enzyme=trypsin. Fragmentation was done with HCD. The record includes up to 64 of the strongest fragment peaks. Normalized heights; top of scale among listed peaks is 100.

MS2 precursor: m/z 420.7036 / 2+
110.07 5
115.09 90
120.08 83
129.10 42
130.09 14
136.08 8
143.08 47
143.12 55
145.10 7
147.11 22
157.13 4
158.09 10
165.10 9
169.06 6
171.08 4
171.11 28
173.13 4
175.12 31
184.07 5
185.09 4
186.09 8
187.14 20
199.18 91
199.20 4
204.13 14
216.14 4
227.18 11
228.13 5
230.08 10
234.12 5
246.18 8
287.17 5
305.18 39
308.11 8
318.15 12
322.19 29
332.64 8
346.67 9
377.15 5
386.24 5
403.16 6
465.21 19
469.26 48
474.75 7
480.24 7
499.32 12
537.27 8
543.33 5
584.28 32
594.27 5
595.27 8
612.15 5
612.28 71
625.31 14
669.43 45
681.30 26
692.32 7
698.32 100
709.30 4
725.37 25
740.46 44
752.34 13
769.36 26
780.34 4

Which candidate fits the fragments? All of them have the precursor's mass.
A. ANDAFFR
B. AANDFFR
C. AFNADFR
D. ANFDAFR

B fits best. b and y ions that find a matching peak: 5 for A, 7 for B, 3 for C and 4 for D.

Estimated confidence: high
Assigned peaks: {"a2+": 115.09, "Imm-F": 120.08, "b2+": 143.08, "y1-NH3+": 158.09, "y1+": 175.12, "internal-AN": 186.09, "internal-ND": 230.08, "y2+": 322.19, "internal-NDF": 377.15, "y3+": 469.26, "y4+": 584.28, "y5-NH3+": 681.30, "y5+": 698.32, "y6-NH3+": 752.34, "y6+": 769.36}